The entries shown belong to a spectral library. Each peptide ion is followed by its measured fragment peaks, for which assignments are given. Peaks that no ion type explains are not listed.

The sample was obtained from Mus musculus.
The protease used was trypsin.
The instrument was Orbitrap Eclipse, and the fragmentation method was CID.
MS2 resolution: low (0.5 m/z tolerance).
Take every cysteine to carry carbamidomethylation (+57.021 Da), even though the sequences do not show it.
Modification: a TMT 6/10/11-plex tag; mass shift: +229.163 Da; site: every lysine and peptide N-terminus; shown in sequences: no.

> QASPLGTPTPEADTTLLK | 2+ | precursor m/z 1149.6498
376.23 0.256 y1
429.28 0.283 b2
489.29 0.273 y2
516.21 0.731 b3
517.30 0.279 b3 M+1
726.35 0.445 b5
783.40 0.397 b6
784.44 0.222 b6 M+1
804.48 0.725 y5
856.39 0.211 a7
884.47 1.000 b7
885.58 0.675 b7 M+1
892.31 0.226 y15^2+
1082.63 0.524 b9
1083.67 0.293 b9 M+1
1216.51 0.536 y9
1414.63 0.950 y11
1494.68 0.266 b13
1765.92 0.222 y15-NH3
Probability: 0.99